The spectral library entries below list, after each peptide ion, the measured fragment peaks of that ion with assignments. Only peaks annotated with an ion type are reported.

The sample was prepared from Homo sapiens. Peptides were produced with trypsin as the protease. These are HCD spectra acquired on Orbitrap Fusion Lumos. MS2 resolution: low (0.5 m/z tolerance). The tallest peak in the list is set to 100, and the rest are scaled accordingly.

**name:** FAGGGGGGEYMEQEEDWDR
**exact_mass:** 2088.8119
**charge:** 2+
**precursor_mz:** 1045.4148
         m/z          int          ion
      175.13           27           y1
      191.18           20           a2
      219.10           15           b2
      276.11            9           b3
      290.11           16           y2
      362.17           10           a5
      419.20            8           a6
      476.24           57           y3
      477.17           10   y3 isotope
      486.23            8       b7-H2O
      543.14           15       b8-H2O
      591.21           30           y4
      672.24           10       b9-H2O
      690.24           11           b9
      720.30           31           y5
      721.28           11   y5 isotope
      835.31            8      b10-H2O
      849.34           43           y6
      850.33           11   y6 isotope
      853.33           11          b10
      927.50            9    y17-H2O++
      936.48            8        y17++
      959.39            8       y7-H2O
      960.36           19       y7-NH3
      977.40           59           y7
      978.39           16   y7 isotope
     1036.71           13      p-H2O++
     1088.40           16       y8-H2O
     1106.45           91           y8
     1107.43           37   y8 isotope
     1220.47            9       y9-NH3
     1237.47          100           y9
     1238.48           48   y9 isotope
     1400.56           95          y10
     1401.53           44  y10 isotope
     1529.55           24          y11
     1530.59           10  y11 isotope
     1586.60           29          y12
     1587.51           18  y12 isotope
     1643.56           21          y13
     1644.62           20  y13 isotope
     1700.60           22          y14
     1701.63           13  y14 isotope
     1757.67           17          y15
     1758.58           12  y15 isotope
     1814.63            9          y16
     1871.69           16          y17
     1872.69           11  y17 isotope
$$$$
Confidence: 99%

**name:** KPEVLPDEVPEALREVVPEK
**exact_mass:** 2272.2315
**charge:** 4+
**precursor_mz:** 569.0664
         m/z          int          ion
      187.09           11         y3++
      284.13            8         b5++
      373.13           49           y3
      374.15            9   y3 isotope
      390.39           24         b7++
      423.18           83       y11+++
      454.35           18           b4
      472.32            9           y4
      521.01           14         y9++
      585.38           11        y10++
      633.83          100        y11++
      683.63           12 y12++ or y18+++
      748.05           12        y13++
      779.46           33           b7
      780.38           19   b7 isotope
      908.44           68           b8
      909.45           45   b8 isotope
     1007.54           14           b9
     1008.55           10   b9 isotope
$$$$
Confidence: 99%